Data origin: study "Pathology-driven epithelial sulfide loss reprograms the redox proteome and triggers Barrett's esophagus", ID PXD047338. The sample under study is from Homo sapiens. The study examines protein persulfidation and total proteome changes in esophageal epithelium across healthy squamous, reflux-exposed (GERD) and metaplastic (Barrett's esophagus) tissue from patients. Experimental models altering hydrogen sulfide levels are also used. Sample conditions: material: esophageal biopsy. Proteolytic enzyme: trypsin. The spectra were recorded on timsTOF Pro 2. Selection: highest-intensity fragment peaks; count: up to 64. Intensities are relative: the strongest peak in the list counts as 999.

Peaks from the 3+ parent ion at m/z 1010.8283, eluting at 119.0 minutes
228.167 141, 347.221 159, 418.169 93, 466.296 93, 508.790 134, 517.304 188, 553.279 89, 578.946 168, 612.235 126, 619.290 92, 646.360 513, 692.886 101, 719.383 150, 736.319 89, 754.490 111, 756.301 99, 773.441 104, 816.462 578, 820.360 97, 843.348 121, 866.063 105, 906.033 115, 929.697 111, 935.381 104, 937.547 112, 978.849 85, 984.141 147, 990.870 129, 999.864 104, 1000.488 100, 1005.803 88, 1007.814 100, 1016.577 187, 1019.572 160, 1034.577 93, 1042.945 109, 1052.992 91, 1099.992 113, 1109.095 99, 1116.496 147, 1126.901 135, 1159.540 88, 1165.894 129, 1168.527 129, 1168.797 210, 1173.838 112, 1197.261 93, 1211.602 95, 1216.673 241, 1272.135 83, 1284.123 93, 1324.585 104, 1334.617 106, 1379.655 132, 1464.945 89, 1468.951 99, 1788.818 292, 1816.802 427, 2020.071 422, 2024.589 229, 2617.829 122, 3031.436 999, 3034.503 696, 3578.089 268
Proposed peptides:
1) EYGM(+15.99)IYLGKDTNGENIAESLVAEGLATR (60%)
Measured neutral mass: 3029.463 Da
Fragment matches:
| m/z | ion |
|---|---|
| 816.462 | y(8) |
| 646.360 | y(6) |
| 1216.673 | y(12) |
| 517.304 | y(5) |
| 1016.577 | y(10) |
| 508.790 | y(10)²⁺ |
| 1168.527 | b(10)-H2O |
| 1042.945 | b(19)-NH3²⁺ |